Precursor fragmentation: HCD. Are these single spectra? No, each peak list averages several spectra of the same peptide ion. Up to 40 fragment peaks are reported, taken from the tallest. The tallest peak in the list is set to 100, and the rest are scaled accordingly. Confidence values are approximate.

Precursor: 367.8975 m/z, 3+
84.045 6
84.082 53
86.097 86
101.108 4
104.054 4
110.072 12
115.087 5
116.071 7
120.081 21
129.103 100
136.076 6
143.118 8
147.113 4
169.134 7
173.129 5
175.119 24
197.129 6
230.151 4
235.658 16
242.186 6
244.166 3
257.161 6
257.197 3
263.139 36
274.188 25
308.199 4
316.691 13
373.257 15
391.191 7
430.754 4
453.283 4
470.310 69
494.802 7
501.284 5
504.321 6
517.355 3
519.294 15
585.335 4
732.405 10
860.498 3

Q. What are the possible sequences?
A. LKKFDPVVR [99%]

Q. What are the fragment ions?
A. immonium K-NH3 (84.082) | immonium L/I (86.097) | immonium K (101.108) | immonium F (120.081) | int PV-CO (169.134) | y1 (175.119) | int PV (197.129) | y4++ (235.658) | b2 (242.186) | y2-NH3 (257.161) | int KK (257.197) | y2 (274.188) | b5++ (316.691) | y3 (373.257) | y7++ (430.754) | y4-NH3 (453.283) | y4 (470.310) | y8++ (494.802) | b4 (517.355) | int KKFD (519.294) | y5 (585.335) | y6 (732.405) | y7 (860.498)

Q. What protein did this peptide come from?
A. Large ribosomal subunit protein bL33 (rpmG, P0A7N9), residues 36 to 44.